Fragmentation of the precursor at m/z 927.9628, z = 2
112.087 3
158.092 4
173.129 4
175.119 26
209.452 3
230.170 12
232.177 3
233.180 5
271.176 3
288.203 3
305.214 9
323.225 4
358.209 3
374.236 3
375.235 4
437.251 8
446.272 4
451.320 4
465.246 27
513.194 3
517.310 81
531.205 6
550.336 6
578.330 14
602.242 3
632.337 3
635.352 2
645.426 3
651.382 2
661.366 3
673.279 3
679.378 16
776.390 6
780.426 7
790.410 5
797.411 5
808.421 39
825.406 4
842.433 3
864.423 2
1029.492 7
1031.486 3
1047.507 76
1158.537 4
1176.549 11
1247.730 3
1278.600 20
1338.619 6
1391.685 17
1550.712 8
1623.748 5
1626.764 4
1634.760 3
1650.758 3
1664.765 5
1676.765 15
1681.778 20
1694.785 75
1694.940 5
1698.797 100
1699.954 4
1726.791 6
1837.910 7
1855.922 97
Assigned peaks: Imm-R-17 at 112.09; y1-17 at 158.09; y1 at 175.12; y2-17 at 271.18; y2 at 288.20; intact tag at 305.21; y3-17 at 358.21; y3 at 375.24; a1 at 437.25; y4 at 446.27; b1 at 465.25; y5 at 517.31; internal PSSGSD at 531.21; a2 at 550.34; b2 at 578.33; y6 at 632.34; a3 at 651.38; b3-18 at 661.37; b3 at 679.38; y8 at 776.39; a4 at 780.43; b4-18 at 790.41; b4 at 808.42; y11-18 at 1029.49; y11 at 1047.51; y12-18 at 1158.54; y12 at 1176.55; b10 at 1338.62
Interpretation: [+304.2071]-C[+57.0215]LTEPSSGSDAASIR
Estimated probability: 99%
Formula: C69[13C]7H128N20[15N]2O29S
Monoisotopic mass: 1853.9114 Da
Precursor mass error: -0.2 ppm
Intensity explained: 45%
Taxon: Homo sapiens
Cleavage: one end was not made by the enzyme

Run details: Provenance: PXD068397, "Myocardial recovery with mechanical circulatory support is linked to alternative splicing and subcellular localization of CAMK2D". This sample is of Homo sapiens origin. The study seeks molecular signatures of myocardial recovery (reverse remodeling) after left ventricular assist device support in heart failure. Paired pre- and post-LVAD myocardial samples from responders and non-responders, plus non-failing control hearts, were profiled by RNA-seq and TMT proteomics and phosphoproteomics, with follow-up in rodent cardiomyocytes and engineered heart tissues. The digest was prepared with trypsin. Data were collected on Q Exactive HF-X. Multiply charged fragments may be listed at their singly charged m/z, since the data were charge-deconvoluted.